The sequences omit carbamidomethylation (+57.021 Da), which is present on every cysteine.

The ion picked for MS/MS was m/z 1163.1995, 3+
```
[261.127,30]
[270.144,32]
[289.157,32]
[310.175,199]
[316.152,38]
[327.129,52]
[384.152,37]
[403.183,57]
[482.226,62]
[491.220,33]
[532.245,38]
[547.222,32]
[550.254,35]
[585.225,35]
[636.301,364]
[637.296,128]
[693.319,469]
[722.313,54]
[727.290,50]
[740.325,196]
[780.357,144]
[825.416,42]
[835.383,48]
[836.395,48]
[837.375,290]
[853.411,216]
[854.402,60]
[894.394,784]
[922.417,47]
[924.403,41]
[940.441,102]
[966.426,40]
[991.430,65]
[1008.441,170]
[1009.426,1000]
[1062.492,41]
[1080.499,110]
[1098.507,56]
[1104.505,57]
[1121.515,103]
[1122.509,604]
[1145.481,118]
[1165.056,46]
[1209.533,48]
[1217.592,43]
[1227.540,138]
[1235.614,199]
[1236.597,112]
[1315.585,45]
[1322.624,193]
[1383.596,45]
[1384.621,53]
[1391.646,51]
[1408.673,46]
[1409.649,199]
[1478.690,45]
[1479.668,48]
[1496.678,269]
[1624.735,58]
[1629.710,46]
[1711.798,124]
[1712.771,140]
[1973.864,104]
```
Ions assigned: y2 310.175; y4 482.226; y6 636.301; y7 693.319; y8 780.357; y9 837.375; y10 894.394; y11 1009.426; y12 1122.509; y13 1235.614; y14 1322.624; y15 1409.649; y16 1496.678; y17 1624.735; y18 1711.798; y20 1973.864; b7 740.325; b8 853.411; b9 940.441; b11 1098.507; b12 1227.540; b16 1629.710; y11-H2O 991.430; y12-H2O 1104.505; y13-H2O 1217.592; y15-H2O 1391.646; y16-H2O 1478.690; y16-NH3 1479.668; b7-H2O 722.313; b9-H2O 922.417; b11-H2O 1080.499; b12-H2O 1209.533; b14-H2O 1383.596; a8 825.416; internal M(+15.99)L 261.127; internal SLD 316.152; internal PGGD 327.129; internal SSLD 403.183
Top hit: LAYSSAM(+15.99)LSSAESSLDFSQSSSLLN(+0.98)GGSGPGGDYK
Match probability: 0.98
Also possible: nothing close
Modifications: oxidation on M7 and deamidation on N25
Elemental formula: C147H227N37O59S
Error: +4.2 ppm
Share of listed intensity explained: 81%
Bonds covered: 22 of 34
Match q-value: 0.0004
Organism: Homo sapiens
Neutral mass: 3486.577 Da
Residues whose order the peaks leave open: L1-M7, S10-A11, S13-L15, P30-G31, G32-D33, Y34-K35

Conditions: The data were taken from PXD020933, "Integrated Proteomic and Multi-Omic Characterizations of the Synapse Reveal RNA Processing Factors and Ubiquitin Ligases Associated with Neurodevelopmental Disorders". Species listed for the study: Homo sapiens and Mus musculus. Protein digestion was performed with trypsin. Data were collected with HCD fragmentation on Q Exactive.